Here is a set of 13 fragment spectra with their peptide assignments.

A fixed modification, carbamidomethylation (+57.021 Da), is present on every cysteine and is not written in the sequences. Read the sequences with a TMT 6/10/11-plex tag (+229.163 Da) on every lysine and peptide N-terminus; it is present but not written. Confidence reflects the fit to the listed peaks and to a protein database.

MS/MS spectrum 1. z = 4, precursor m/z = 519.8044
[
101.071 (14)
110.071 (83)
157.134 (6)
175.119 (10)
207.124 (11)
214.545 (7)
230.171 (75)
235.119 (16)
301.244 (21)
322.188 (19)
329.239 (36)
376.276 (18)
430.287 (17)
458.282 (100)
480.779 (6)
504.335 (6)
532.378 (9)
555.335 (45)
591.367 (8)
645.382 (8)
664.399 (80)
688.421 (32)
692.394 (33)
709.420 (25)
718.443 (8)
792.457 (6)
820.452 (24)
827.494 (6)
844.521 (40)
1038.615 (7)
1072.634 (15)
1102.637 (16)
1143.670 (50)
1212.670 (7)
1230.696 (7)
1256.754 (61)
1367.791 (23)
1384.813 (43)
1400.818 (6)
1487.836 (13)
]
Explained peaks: 376.276 -> y1 +K; 504.335 -> y2 +Q; 591.367 -> y3 +S; 688.421 -> y4 +P; 844.521 -> y5 +R; 1072.634 -> y7 +ID; 1143.670 -> y8 +A; 1256.754 -> y9 +L; 1384.813 -> y10 +Q; 329.239 -> b1 +V; 458.282 -> b2 +E; 555.335 -> b3 +P; 692.394 -> b4 +H; 820.452 -> b5 +Q; 827.494 -> y5-NH3; 1367.791 -> y10-NH3; 301.244 -> a1; 430.287 -> a2; 664.399 -> a4; 792.457 -> a5; 207.124 -> int. PH-CO; 235.119 -> int. PH; 101.071 -> imm Q; 110.071 -> imm H; 230.171 -> cleaved tag
Peptide call: VEPHQLAIDRPSQK [high]
Theoretical neutral mass: 2075.1893 Da | From protein: Alpha-tubulin N-acetyltransferase 1 (ATAT1, Q5SQI0) | Stretches of unproven order: I8-D9

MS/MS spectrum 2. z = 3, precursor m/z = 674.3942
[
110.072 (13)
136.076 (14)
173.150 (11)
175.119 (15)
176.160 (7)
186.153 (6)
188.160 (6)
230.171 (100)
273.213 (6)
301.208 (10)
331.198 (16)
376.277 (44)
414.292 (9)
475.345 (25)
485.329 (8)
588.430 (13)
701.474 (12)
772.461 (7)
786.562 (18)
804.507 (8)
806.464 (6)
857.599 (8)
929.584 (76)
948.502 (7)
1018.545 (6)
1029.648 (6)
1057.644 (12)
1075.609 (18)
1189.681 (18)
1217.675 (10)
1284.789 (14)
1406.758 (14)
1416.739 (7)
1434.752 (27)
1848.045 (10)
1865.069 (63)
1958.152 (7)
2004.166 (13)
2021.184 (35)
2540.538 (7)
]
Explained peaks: 376.277 -> y1 +K; 475.345 -> y2 +V; 588.430 -> y3 +I; 804.507 -> y5 +SE; 1434.752 -> y10; 701.474 -> b2 +KN; 929.584 -> b4 +ID; 1057.644 -> b5 +Q; 1217.675 -> b6 +C; 786.562 -> a3; 1029.648 -> a5; 1189.681 -> a6; 2021.184 -> p; 230.171 -> cleaved tag
Peptide call: KNIDQCSEIVK [high]
Theoretical neutral mass: 2020.1595 Da | From protein: DNA repair protein RAD50 (RAD50, Q92878) | Stretches of unproven order: I3-D4, S7-E8

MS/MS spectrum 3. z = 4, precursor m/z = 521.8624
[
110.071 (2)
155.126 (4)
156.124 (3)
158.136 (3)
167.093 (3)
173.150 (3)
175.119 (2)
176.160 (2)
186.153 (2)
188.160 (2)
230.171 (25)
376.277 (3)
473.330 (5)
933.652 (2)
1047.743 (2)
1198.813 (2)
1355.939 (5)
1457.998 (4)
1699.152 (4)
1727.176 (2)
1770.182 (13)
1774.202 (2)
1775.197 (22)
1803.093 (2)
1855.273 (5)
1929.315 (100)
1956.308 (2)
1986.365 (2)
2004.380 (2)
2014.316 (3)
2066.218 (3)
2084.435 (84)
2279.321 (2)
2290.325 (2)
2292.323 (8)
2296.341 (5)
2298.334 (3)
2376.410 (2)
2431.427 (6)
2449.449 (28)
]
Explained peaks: 376.277 -> y1 +K; 473.330 -> y2 +P; 1355.939 -> y6; 2084.435 -> p; 230.171 -> cleaved tag
Peptide call: AAKPKKAPK [fairly high]
Theoretical neutral mass: 2083.4219 Da | From protein: Histone H1.4 (H1-4, P10412) | Stretches of unproven order: A1-K3, P4-A7

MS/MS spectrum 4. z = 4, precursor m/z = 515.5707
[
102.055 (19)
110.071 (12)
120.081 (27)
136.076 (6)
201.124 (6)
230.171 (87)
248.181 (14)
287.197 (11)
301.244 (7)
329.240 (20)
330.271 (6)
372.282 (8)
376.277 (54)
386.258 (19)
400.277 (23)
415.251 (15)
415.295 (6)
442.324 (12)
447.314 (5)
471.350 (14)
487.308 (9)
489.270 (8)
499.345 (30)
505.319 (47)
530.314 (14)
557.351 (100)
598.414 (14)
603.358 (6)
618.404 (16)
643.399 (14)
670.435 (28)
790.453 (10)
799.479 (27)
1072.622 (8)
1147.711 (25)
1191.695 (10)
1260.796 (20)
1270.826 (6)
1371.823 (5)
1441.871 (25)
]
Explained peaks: 376.277 -> y1 +K; 505.319 -> y2 +E; 618.404 -> y3 +I; 790.453 -> y5 +GD; 1147.711 -> y6 +K; 1260.796 -> y7 +L; 329.240 -> b1 +V; 442.324 -> b2 +L; 557.351 -> b3 +D; 670.435 -> b4 +L; 799.479 -> b5 +E; 1441.871 -> b9; 487.308 -> y2-H2O; 1371.823 -> y8-H2O; 301.244 -> a1; 471.350 -> int. LK; 530.314 -> int. KGD; 643.399 -> int. LKGD; 102.055 -> imm E; 230.171 -> cleaved tag
Peptide call: VLDLELKGDIEK [high]
Theoretical neutral mass: 2058.2545 Da | From protein: Annexin A1 (ANXA1, P04083) | Stretches of unproven order: G8-D9

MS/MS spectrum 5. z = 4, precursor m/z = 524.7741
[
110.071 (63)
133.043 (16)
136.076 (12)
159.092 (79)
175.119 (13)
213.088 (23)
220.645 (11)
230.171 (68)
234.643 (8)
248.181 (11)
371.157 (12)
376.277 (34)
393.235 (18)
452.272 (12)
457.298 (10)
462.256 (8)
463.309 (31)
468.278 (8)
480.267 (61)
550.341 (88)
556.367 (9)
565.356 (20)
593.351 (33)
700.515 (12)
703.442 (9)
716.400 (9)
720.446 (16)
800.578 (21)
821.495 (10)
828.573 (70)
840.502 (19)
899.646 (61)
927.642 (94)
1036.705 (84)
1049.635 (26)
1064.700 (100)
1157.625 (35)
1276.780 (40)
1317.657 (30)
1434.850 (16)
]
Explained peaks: 175.119 -> y1 +R; 703.442 -> y4 +GNK; 840.502 -> y5 +H; 1157.625 -> y8 +STE; 1317.657 -> y9 +C; 393.235 -> b1 +Y; 480.267 -> b2 +S; 593.351 -> b3 +I; 462.256 -> b2-H2O; 452.272 -> a2; 565.356 -> a3; 110.071 -> imm H; 133.043 -> imm C(cam); 136.076 -> imm Y; 159.092 -> imm W; 230.171 -> cleaved tag
Peptide call: YSIWCSTEHGNKR [high]
Theoretical neutral mass: 2095.0675 Da | Stretches of unproven order: S6-E8, G10-K12

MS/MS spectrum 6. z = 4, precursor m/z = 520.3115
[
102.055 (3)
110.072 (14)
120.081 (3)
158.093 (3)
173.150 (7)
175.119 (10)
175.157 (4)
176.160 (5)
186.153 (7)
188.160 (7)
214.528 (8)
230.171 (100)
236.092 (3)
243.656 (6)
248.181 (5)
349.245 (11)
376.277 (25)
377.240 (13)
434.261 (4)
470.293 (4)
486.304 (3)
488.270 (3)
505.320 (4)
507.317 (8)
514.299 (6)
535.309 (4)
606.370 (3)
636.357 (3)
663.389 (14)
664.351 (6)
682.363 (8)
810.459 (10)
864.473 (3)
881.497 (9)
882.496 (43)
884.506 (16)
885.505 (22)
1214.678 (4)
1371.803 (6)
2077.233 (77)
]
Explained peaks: 376.277 -> y1 +K; 507.317 -> y2 +M; 1371.803 -> b8; 470.293 -> b2-NH3; 881.497 -> b6-H2O; 882.496 -> b6-NH3; 102.055 -> imm E; 230.171 -> cleaved tag
Peptide call: TRPEVSKDTVMK [fairly high]
Theoretical neutral mass: 2077.2174 Da | From protein: Serine protease FAM111B (FAM111B, Q6SJ93) | Stretches of unproven order: T1-D8, T9-V10

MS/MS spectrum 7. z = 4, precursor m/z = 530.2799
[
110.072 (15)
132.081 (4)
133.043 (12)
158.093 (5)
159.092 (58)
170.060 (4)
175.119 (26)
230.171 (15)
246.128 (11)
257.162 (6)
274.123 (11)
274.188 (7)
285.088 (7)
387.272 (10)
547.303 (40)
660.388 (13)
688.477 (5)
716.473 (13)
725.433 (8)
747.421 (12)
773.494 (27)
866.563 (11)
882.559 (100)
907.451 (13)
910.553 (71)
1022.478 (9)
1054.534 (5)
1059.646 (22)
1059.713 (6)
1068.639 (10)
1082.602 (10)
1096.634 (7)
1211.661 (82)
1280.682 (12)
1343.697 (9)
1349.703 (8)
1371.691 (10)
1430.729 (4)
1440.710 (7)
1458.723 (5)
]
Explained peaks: 175.119 -> y1 +R; 274.188 -> y2 +V; 387.272 -> y3 +L; 547.303 -> y4 +C; 660.388 -> y5 +I; 747.421 -> y6 +S; 907.451 -> y7 +C; 1022.478 -> y8 +D; 716.473 -> b2 +KE; 773.494 -> b3 +G; 910.553 -> b4 +H; 1096.634 -> b5 +W; 1211.661 -> b6 +D; 1371.691 -> b7 +C; 1458.723 -> b8 +S; 158.093 -> y1-NH3; 257.162 -> y2-NH3; 1440.710 -> b8-H2O; 688.477 -> a2; 882.559 -> a4; 1068.639 -> a5; 1343.697 -> a7; 1430.729 -> a8; 246.128 -> int. IC-CO; 274.123 -> int. IC; 110.072 -> imm H; 133.043 -> imm C(cam); 159.092 -> imm W; 230.171 -> cleaved tag
Peptide call: KEGHWDCSICLVR [high]
Theoretical neutral mass: 2117.0916 Da | From protein: E3 SUMO-protein ligase RanBP2 (RANBP2, P49792) | Stretches of unproven order: K1-E2

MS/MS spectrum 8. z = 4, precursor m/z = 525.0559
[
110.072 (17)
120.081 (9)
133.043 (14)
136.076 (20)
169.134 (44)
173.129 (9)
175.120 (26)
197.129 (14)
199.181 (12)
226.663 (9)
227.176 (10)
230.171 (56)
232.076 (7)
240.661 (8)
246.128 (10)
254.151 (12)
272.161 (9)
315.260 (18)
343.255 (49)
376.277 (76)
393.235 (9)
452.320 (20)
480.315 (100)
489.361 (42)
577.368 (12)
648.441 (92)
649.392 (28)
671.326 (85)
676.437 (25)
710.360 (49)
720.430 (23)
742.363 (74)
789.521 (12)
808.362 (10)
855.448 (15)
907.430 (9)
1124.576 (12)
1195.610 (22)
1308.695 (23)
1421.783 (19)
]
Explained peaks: 175.120 -> y1 +R; 710.360 -> y5; 1124.576 -> y9; 1195.610 -> y10 +A; 1308.695 -> y11 +L; 1421.783 -> y12 +I; 343.255 -> b1 +L; 480.315 -> b2 +H; 240.661 -> b2^2+; 577.368 -> b3 +P; 676.437 -> b4 +V; 789.521 -> b5 +I; 808.362 -> y6-NH3; 907.430 -> y7-NH3; 315.260 -> a1; 452.320 -> a2; 648.441 -> a4; 169.134 -> int. PV-CO; 197.129 -> int. PV; 199.181 -> int. IL-CO; 227.176 -> int. IL; 254.151 -> int. LAS-H2O; 272.161 -> int. LAS; 110.072 -> imm H; 136.076 -> imm Y; 230.171 -> cleaved tag
Peptide call: LHPVILASIVDSYERR [high]
Theoretical neutral mass: 2096.1945 Da | From protein: Eukaryotic translation initiation factor 3 subunit F (EIF3F, O00303) | Stretches of unproven order: S8-D11, S12-R15

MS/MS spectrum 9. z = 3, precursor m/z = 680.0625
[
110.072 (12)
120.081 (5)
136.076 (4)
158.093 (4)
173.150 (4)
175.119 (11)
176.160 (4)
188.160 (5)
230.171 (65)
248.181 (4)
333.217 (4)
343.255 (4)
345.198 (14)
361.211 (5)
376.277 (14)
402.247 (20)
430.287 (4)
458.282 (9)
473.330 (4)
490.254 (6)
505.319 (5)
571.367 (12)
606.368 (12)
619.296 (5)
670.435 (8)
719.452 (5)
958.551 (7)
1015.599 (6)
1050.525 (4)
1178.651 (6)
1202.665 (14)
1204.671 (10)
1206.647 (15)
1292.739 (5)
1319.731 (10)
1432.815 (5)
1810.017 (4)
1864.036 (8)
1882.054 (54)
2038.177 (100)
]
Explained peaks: 376.277 -> y1 +K; 505.319 -> y2 +E; 606.368 -> y3 +T; 719.452 -> y4 +I; 361.211 -> b1 +M; 490.254 -> b2 +E; 619.296 -> b3 +E; 1206.647 -> b6 +TKE; 1319.731 -> b7 +L; 1432.815 -> b8 +I; 333.217 -> a1; 1178.651 -> a6; 2038.177 -> p; 230.171 -> cleaved tag
Peptide call: MEETKELITEK [high]
Theoretical neutral mass: 2037.1636 Da | From protein: Protein FAM210A (FAM210A, Q96ND0) | Stretches of unproven order: T4-E6

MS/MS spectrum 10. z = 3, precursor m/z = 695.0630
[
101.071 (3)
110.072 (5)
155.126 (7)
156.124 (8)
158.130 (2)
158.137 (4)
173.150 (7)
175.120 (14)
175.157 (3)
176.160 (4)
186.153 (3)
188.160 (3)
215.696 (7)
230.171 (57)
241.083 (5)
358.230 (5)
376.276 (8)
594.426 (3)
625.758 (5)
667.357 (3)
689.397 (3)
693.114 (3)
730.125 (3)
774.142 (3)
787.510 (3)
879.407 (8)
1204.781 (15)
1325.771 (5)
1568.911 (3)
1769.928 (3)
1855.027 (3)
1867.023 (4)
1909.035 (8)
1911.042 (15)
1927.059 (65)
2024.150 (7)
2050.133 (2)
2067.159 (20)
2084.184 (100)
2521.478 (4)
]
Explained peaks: 175.120 -> y1 +R; 1204.781 -> y6; 358.230 -> b1 +Q; 879.407 -> b5; 101.071 -> imm Q; 230.171 -> cleaved tag
Peptide call: QENYDKVKSER [fairly high]
Theoretical neutral mass: 2082.1678 Da | From protein: Progesterone-induced-blocking factor 1 (PIBF1, Q8WXW3) | Stretches of unproven order: E2-D5, K6-E10

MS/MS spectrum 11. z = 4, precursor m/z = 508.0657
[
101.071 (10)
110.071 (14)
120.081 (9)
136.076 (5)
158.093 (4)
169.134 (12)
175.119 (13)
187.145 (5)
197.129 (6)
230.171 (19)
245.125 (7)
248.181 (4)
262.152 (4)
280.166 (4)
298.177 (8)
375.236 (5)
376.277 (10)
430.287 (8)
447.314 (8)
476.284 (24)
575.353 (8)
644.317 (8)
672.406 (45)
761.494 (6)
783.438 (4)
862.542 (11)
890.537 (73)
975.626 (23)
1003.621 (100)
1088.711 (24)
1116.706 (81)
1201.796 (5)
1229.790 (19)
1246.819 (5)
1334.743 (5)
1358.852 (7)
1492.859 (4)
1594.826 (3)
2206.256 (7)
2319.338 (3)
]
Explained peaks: 175.119 -> y1 +R; 262.152 -> y2 +S; 375.236 -> y3 +I; 476.284 -> y4 +T; 575.353 -> y5 +V; 672.406 -> y6 +P; 761.494 -> b3 +SSK; 890.537 -> b4 +E; 1003.621 -> b5 +L; 1116.706 -> b6 +L; 1229.790 -> b7 +L; 158.093 -> y1-NH3; 245.125 -> y2-NH3; 783.438 -> y7-NH3; 862.542 -> a4; 975.626 -> a5; 1088.711 -> a6; 1201.796 -> a7; 169.134 -> int. PV-CO; 197.129 -> int. PV; 280.166 -> int. PVT-H2O; 298.177 -> int. PVT; 101.071 -> imm Q; 230.171 -> cleaved tag
Peptide call: SSKELLLQPVTISR [high]
Theoretical neutral mass: 2028.2349 Da | From protein: Actin-related protein 2/3 complex subunit 4 (ARPC4, P59998) | Stretches of unproven order: S1-K3

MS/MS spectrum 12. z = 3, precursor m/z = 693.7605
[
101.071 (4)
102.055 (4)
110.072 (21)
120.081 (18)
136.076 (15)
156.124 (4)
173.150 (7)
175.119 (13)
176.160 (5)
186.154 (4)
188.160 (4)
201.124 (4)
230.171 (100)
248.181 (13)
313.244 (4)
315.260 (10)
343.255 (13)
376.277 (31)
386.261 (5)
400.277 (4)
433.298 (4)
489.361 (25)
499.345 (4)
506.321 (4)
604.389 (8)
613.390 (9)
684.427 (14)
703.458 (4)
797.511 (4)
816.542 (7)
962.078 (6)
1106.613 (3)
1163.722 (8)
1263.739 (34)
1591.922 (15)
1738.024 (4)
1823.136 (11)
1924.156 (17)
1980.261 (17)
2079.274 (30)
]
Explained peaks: 376.277 -> y1 +K; 489.361 -> y2 +I; 604.389 -> y3 +D; 343.255 -> b1 +I; 315.260 -> a1; 2079.274 -> p; 102.055 -> imm E; 120.081 -> imm F; 230.171 -> cleaved tag
Peptide call: ILEVEGFKTDIK [fairly high]
Theoretical neutral mass: 2078.2596 Da | From protein: Coiled-coil domain-containing protein 77 (CCDC77, Q9BR77) | Stretches of unproven order: L2-T9

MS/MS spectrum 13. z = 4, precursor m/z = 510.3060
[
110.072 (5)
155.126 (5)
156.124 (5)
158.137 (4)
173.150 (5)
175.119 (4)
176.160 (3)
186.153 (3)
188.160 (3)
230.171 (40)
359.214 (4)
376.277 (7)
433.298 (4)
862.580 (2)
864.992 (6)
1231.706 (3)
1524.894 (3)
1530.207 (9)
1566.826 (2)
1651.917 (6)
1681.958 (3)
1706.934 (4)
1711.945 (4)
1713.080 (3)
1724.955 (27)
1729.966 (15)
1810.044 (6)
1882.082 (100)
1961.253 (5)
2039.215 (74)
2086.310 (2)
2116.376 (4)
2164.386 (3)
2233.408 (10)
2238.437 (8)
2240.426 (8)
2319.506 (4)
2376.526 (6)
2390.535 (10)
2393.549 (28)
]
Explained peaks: 376.277 -> y1 +K; 862.580 -> y3 +KE; 359.214 -> b1 +E; 230.171 -> cleaved tag
Peptide call: EMAEKEKEK [fairly high]
Theoretical neutral mass: 2037.1952 Da | From protein: Moesin (MSN, P26038) | Stretches of unproven order: M2-E6, K7-E8

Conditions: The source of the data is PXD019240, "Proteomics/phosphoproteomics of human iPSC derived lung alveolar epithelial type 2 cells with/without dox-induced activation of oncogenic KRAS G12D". Sample origin: Homo sapiens. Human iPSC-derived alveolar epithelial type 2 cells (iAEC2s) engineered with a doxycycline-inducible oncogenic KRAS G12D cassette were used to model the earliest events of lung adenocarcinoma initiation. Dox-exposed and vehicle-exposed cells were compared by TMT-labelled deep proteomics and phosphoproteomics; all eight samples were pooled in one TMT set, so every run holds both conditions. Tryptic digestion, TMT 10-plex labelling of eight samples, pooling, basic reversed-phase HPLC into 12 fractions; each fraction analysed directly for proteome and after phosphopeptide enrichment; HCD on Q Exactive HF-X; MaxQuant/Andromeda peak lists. Protein cleavage by trypsin. Source instrument: Q Exactive HF-X. Note that fragments of known charge are reported as if singly charged.